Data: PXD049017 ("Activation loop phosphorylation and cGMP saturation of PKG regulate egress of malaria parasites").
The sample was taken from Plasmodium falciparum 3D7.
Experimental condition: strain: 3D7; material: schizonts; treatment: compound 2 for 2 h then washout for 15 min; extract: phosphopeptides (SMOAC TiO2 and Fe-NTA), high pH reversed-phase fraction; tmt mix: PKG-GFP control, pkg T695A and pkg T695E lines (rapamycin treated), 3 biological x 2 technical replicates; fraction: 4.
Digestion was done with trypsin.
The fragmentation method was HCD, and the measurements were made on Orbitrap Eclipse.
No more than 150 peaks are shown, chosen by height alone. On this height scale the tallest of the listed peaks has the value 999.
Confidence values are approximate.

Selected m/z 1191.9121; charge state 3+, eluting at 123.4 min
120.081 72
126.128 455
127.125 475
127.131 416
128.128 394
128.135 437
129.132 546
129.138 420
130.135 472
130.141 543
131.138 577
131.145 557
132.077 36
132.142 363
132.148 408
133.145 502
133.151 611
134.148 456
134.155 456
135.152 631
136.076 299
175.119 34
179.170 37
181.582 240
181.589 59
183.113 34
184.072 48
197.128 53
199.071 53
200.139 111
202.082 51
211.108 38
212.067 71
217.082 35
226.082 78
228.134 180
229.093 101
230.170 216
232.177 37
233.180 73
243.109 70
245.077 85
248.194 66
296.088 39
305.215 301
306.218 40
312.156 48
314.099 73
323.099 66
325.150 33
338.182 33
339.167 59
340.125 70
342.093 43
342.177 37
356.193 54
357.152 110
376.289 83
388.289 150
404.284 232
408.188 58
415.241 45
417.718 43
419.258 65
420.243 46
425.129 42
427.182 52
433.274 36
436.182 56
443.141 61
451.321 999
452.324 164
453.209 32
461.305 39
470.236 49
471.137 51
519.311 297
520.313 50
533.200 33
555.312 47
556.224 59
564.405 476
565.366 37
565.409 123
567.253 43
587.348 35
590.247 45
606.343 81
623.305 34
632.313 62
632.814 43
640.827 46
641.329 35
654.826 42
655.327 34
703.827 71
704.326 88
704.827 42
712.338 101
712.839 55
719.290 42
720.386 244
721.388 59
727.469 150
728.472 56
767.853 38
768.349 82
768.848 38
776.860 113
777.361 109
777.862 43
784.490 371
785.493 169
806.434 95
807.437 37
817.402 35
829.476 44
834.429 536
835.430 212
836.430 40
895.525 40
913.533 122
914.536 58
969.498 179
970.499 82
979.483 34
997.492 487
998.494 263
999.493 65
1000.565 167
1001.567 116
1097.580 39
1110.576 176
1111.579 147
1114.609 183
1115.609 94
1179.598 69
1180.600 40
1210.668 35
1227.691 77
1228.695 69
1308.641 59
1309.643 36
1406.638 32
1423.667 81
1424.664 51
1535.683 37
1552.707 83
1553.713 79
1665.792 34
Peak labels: 126.128 = tag reporter, 127.125 = tag reporter, 127.131 = tag reporter, 128.128 = tag reporter, 128.135 = tag reporter, 129.132 = tag reporter, 129.138 = tag reporter, 130.135 = tag reporter, 130.141 = tag reporter, 131.138 = tag reporter, 131.145 = tag reporter, 132.142 = tag reporter, 132.148 = tag reporter, 133.145 = tag reporter, 133.151 = tag reporter, 134.148 = tag reporter, 134.155 = tag reporter, 135.152 = tag reporter, 136.076 = imm. Y, 184.072 = int SN-H2O, 199.071 = int SE-H2O, 200.139 = int IN-CO, 202.082 = int SN, 217.082 = int SE, 228.134 = int IN, 229.093 = int NN, 243.109 = int NQ, 245.077 = int ED, 305.215 = tag ion, 306.218 = tag ion isotope, 342.177 = int NIN, 356.193 = int NQL, 357.152 = int NNQ, 376.289 = a1, 404.284 = b1, 451.321 = y1, 452.324 = y1 isotope, 470.236 = int INNQ, 519.311 = b2, 520.313 = b2 isotope, 564.405 = y2, 565.409 = y2 isotope, 606.343 = b3, 720.386 = b4, 721.388 = b4 isotope, 727.469 = y3, 728.472 = y3 isotope, 784.490 = y4, 785.493 = y4 isotope, 806.434 = a5, 807.437 = a5 isotope, 817.402 = b5-NH3, 834.429 = b5, 835.430 = b5 isotope, 836.430 = b5 2nd isotope, 895.525 = y5-H2O, 913.533 = y5, 914.536 = y5 isotope, 969.498 = a6, 970.499 = a6 isotope, 979.483 = b6-H2O, 997.492 = b6, 998.494 = b6 isotope, 999.493 = b6 2nd isotope, 1000.565 = y6, 1001.567 = y6 isotope, 1097.580 = y7-NH3, 1110.576 = b7, 1111.579 = b7 isotope, 1114.609 = y7, 1115.609 = y7 isotope, 1179.598 = b8-H3PO4, 1180.600 = b8-H3PO4 isotope, 1210.668 = y8-NH3, 1227.691 = y8, 1228.695 = y8 isotope, 1308.641 = b9-H3PO4, 1309.643 = b9-H3PO4 isotope, 1423.667 = b10-H3PO4, 1424.664 = b10-H3PO4 isotope, 1552.707 = b11-H3PO4, 1553.713 = b11-H3PO4 isotope, 1665.792 = b12-H3PO4
Assignment: (tmtpro)-VDSNNYIS(ph)EDEININNQLNSEGYLK(tmtpro) (prob. 0.99)
Chemical formula: C138[13C]14H240N35[15N]4O57P
Cleavages seen: 15 of 24
Measured neutral mass: 3572.714 Da